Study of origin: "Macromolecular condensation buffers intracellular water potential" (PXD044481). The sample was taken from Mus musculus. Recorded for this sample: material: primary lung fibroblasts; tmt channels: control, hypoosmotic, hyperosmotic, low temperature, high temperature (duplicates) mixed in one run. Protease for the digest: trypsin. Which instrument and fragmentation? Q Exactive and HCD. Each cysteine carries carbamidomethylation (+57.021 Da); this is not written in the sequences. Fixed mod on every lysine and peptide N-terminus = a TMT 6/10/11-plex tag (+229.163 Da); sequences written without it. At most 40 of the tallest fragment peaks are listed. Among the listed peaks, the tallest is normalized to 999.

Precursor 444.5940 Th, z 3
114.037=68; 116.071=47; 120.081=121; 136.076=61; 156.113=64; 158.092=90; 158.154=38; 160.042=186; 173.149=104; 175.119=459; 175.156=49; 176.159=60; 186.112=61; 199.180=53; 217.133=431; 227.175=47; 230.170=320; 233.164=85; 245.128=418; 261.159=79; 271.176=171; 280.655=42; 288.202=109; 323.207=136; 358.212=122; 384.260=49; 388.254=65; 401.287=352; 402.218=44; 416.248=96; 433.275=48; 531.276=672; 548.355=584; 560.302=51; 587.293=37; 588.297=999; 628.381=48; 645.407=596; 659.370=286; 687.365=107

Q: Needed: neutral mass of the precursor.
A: Using (m/z − 1.00728) × 3, the mass is 1330.760 Da.

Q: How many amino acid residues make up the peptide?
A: Length: 9 residues.

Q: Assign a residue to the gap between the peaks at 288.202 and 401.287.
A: Observed difference: 113.085. Matching residue: leucine or isoleucine (L/I). Residue mass: 113.084.

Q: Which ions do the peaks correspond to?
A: 588.297: b3 | 531.276: b2 | 645.407: y5 | 548.355: y4 | 175.119: y1 | 217.133: internal PF-CO | 245.128: internal PF | 401.287: y3 | 230.170: tag ion | 659.370: a4 | 271.176: y2-NH3 | 323.207: y5++ | 358.212: internal PFI | 120.081: imm. F | 288.202: y2 | 687.365: b4 | 416.248: b1 | 158.092: y1-NH3 | 233.164: internal FI-CO | 261.159: internal FI | 388.254: a1 | 199.180: internal IL-CO | 560.302: a3 | 384.260: y3-NH3 | 628.381: y5-NH3 | 227.175: internal IL

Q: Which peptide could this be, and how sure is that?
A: WDGVPFILR
Confidence in the match: 0.99
Other candidates: none close